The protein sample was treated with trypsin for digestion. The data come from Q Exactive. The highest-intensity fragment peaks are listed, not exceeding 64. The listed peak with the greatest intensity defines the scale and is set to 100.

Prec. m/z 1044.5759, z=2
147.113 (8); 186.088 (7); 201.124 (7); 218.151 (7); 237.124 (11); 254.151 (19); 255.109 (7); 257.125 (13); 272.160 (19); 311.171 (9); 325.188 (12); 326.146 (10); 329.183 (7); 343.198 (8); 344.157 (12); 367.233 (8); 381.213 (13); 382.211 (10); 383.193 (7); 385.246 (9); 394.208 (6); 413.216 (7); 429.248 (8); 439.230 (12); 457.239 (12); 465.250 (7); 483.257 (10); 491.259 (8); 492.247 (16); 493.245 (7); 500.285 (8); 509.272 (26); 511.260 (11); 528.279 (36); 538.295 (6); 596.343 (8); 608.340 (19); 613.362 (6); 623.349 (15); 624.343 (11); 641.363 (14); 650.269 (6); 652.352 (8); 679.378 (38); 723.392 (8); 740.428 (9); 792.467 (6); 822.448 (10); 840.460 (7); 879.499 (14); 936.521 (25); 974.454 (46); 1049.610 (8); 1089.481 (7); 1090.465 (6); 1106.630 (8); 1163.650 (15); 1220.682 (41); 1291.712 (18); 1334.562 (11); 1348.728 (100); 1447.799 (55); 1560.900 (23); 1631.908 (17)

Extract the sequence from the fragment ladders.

The precursor ion at m/z 1044.5759 carries charge 2+, so its neutral mass is 2087.137 Da.

y ladder as read from the C-terminus, with water plus a proton (19.018) as the base:
y1 147.113: +128.095 = K
y2 218.151: +71.038 = A
y3 381.213: +163.062 = Y
y4 509.272: +128.059 = Q
y5 608.340: +99.068 = V
y6 679.378: +71.038 = A
y7 792.467: +113.089 = L/I
y8 879.499: +87.032 = S
y9 936.521: +57.022 = G
y10 1049.610: +113.089 = L/I
y11 1106.630: +57.020 = G
y12 1163.650: +57.020 = G
y13 1220.682: +57.032 = G
y14 1291.712: +71.030 = A
y15 1348.728: +57.016 = G
y16 1447.799: +99.071 = V
y17 1560.900: +113.101 = L/I
Whole peptide (MH+) minus the last y ion: 527.24 = an open gap

b series read N-terminus first; origin at a proton (1.007):
b 257.125: +256.118 = a gap consistent with Q + Q
b 344.157: +87.032 = S
b 457.239: +113.082 = L/I
b 528.279: +71.040 = A
b 641.363: +113.084 = L/I
b 740.428: +99.065 = V

Reading, N- to C-terminus: <gap 256.118>SLALVGAGGGLGSLAVQYAK (unresolved stretches are given as masses). L is written for L/I.

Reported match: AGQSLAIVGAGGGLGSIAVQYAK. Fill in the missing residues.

The gap of 256.118 is AGQ, calculated 256.117.
Total: 2087.138 Da calculated, 2087.137 Da from the precursor.

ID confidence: very strong, 99%
Matched peaks: y1 = 147.113 | y2 = 218.151 | y3 = 381.213 | y4 = 509.272 | y5 = 608.340 | y6 = 679.378 | y7 = 792.467 | y8 = 879.499 | y9 = 936.521 | y10 = 1049.610 | y11 = 1106.630 | y12 = 1163.650 | y13 = 1220.682 | y14 = 1291.712 | y15 = 1348.728 | y16 = 1447.799 | y17 = 1560.900 | y18 = 1631.908 | b3 = 257.125 | b4 = 344.157 | b5 = 457.239 | b6 = 528.279 | b7 = 641.363 | b8 = 740.428 | y2-NH3 = 201.124 | y4-H2O = 491.259 | y4-NH3 = 492.247 | b4-H2O = 326.146 | b5-H2O = 439.230 | b6-NH3 = 511.260 | b7-H2O = 623.349 | b7-NH3 = 624.343 | b8-NH3 = 723.392 | a5 = 429.248 | a6 = 500.285 | int(GQ) = 186.088 | int(SLA-H2O) = 254.151 | int(SLA) = 272.160 | int(QSL-H2O) = 311.171 | int(QSL) = 329.183 | int(SLAI) = 385.246